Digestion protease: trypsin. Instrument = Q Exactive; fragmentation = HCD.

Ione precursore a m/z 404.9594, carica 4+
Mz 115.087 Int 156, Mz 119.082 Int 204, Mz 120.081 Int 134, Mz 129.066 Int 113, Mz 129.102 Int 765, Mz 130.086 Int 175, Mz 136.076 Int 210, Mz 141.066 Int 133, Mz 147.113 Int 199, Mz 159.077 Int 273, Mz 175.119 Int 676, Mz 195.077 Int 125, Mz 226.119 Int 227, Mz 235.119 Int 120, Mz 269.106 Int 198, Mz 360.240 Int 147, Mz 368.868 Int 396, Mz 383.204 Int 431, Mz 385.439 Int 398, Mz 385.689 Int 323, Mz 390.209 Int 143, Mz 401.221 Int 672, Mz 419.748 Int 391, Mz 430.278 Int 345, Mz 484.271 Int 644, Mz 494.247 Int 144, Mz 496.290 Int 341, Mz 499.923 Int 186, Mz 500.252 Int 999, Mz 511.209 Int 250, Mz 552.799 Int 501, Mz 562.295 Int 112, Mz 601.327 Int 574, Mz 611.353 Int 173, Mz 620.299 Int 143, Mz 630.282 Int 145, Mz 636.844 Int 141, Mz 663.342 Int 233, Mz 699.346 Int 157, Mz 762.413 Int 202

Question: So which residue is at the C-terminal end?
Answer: The residue is arginine (R).

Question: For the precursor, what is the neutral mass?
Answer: First m/z − 1.00728, then × 4: 1615.808 Da.

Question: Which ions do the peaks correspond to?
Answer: 175.119 [y1], 368.868 [y9+++], 401.221 [y10+++], 419.748 [y7++], 484.271 [y8++], 494.247 [internal HEAR], 496.290 [y4-H2O], 552.799 [y9++], 601.327 [y10++], 611.353 [y5], 636.844 [y11++]

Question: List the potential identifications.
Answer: TQDAPHEARPPLER, probability 0.98

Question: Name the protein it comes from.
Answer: Voltage-dependent N-type calcium channel subunit alpha-1B (CACNA1B, Q00975, Homo sapiens), residues 1944 to 1957.

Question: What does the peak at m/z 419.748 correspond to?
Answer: Peak at m/z 419.748, assigned y7++: the last 7 residues (ARPPLER), charge 2+.

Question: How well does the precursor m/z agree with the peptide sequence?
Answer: The m/z should be 404.9589 in theory, so the error is +1.1 ppm.